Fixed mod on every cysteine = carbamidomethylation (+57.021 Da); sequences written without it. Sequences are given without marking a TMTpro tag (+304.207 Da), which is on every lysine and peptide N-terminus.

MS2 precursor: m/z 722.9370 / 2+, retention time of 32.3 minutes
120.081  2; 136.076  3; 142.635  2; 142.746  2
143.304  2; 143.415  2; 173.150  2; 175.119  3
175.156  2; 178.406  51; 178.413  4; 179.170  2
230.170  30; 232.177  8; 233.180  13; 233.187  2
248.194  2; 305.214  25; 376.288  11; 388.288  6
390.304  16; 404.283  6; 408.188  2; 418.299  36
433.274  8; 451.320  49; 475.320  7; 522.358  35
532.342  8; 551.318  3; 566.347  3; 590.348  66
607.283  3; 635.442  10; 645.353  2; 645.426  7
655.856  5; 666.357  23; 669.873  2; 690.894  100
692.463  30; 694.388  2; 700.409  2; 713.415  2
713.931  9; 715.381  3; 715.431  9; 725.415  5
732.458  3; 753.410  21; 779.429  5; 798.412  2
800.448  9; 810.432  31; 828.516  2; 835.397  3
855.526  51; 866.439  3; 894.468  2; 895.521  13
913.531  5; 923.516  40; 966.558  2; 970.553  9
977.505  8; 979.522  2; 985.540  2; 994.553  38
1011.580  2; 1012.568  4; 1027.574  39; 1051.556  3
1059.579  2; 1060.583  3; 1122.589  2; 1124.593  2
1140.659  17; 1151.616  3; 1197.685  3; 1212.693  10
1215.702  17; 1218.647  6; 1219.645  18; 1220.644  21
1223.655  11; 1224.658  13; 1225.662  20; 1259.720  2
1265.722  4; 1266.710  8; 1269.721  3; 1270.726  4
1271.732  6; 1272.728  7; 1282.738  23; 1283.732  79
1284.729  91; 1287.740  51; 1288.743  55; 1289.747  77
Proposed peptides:
  LGDYGLAK	99%
PTMs: only the fixed ones; Molecular formula: C54[13C]14H111N11[15N]4O18; Mass error: +0.8 ppm; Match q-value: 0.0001; Measured neutral mass: 1443.859 Da; Order not shown by the fragments: none
Peak annotations: 136.076 -> Imm-Y | 305.214 -> tag ion | 390.304 -> a1+ | 418.299 -> b1+ | 451.320 -> y1+ | 475.320 -> b2+ | 522.358 -> y2+ | 590.348 -> b3+ | 635.442 -> y3+ | 692.463 -> y4+ | 713.931 -> p-H2O++ | 725.415 -> a4+ | 753.410 -> b4+ | 810.432 -> b5+ | 855.526 -> y5+ | 895.521 -> a6+ | 923.516 -> b6+ | 966.558 -> a7+ | 970.553 -> y6+ | 994.553 -> b7+ | 1027.574 -> y7+

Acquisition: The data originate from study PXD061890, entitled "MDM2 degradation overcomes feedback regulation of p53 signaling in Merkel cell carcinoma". The sample originates from Homo sapiens. For digestion, trypsin was used. Spectra were acquired by HCD fragmentation; the instrument was Orbitrap Fusion Lumos.